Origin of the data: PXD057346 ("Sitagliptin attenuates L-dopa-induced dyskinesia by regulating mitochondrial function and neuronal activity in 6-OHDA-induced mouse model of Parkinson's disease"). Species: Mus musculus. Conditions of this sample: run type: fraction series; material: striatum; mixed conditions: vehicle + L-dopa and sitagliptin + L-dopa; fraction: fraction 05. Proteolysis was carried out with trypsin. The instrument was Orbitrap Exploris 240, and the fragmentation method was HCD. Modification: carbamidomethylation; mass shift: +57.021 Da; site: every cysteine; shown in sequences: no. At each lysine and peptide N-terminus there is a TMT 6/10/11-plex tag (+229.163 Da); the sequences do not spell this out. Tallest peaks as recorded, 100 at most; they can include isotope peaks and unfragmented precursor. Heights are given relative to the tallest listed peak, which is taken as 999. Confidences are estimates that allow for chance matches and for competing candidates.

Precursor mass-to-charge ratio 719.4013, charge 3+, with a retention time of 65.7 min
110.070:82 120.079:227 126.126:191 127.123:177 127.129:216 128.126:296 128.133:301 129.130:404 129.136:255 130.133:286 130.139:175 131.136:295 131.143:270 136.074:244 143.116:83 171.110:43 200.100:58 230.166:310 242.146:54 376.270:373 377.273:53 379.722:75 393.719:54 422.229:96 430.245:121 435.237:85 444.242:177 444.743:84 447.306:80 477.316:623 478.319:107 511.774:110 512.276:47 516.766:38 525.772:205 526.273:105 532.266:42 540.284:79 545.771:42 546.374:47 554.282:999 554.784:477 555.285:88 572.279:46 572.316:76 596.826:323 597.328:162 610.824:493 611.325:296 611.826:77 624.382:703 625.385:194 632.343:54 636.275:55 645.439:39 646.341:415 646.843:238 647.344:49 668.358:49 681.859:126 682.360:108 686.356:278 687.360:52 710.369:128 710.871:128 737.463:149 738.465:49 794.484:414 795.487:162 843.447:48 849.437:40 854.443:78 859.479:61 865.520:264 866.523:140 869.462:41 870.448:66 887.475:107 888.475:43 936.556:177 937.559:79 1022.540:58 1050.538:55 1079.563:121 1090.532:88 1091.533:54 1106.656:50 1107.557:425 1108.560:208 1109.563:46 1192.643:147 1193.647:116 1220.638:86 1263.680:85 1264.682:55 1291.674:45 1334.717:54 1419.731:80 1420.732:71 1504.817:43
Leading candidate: RANNTTYGLAAGLFTK
ID confidence: 0.99
Elemental formula: C91[13C]8H160N24[15N]2O27
Precursor error: -15.5 ppm
Cleavages seen: 11 of 15
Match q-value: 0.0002
Protein: Aldehyde dehydrogenase 1A1 (Aldh1a1, P24549)
Neutral mass: 2155.182 Da
Order not fixed by the main ion series: R1-T5
Matched peaks:
m/z 120.079: Imm-F
m/z 126.126: reporter ion
m/z 127.123: reporter ion
m/z 127.129: reporter ion
m/z 128.126: reporter ion
m/z 128.133: reporter ion
m/z 129.130: reporter ion
m/z 129.136: reporter ion
m/z 130.133: reporter ion
m/z 130.139: reporter ion
m/z 131.136: reporter ion
m/z 131.143: reporter ion
m/z 136.074: Imm-Y
m/z 143.116: int(GL-CO)
m/z 171.110: int(GL)
m/z 200.100: int(AAG)
m/z 230.166: whole tag
m/z 242.146: int(GLA)
m/z 376.270: y1
m/z 377.273: y1 13C
m/z 393.719: b5 2+
m/z 435.237: b6-H2O 2+
m/z 444.242: b6 2+
m/z 444.743: b6 2+ 13C
m/z 477.316: y2
m/z 478.319: y2 13C
m/z 516.766: b7-H2O 2+
m/z 525.772: b7 2+
m/z 526.273: b7 2+ 13C
m/z 545.771: b8-NH3 2+
m/z 554.282: b8 2+
m/z 554.784: b8 2+ 13C
m/z 555.285: b8 2+ 13C2
m/z 610.824: b9 2+
m/z 611.325: b9 2+ 13C
m/z 611.826: b9 2+ 13C2
m/z 624.382: y3
m/z 625.385: y3 13C
m/z 646.341: b10 2+
m/z 646.843: b10 2+ 13C
m/z 647.344: b10 2+ 13C2
m/z 668.358: b4-NH3
m/z 681.859: b11 2+
m/z 682.360: b11 2+ 13C
m/z 710.369: b12 2+
m/z 710.871: b12 2+ 13C
m/z 737.463: y4
m/z 738.465: y4 13C
m/z 794.484: y5
m/z 795.487: y5 13C
m/z 859.479: a6
m/z 865.520: y6
m/z 866.523: y6 13C
m/z 869.462: b6-H2O
m/z 870.448: b6-NH3
m/z 887.475: b6
m/z 888.475: b6 13C
m/z 936.556: y7
m/z 937.559: y7 13C
m/z 1022.540: a7
m/z 1050.538: b7
m/z 1079.563: a8
m/z 1090.532: b8-NH3
m/z 1091.533: b8-NH3 13C
m/z 1106.656: y9
m/z 1107.557: b8
m/z 1108.560: b8 13C
m/z 1109.563: b8 13C2
m/z 1192.643: a9
m/z 1193.647: a9 13C
m/z 1220.638: b9
m/z 1263.680: a10
m/z 1264.682: a10 13C
m/z 1291.674: b10
m/z 1419.731: b12
m/z 1420.732: b12 13C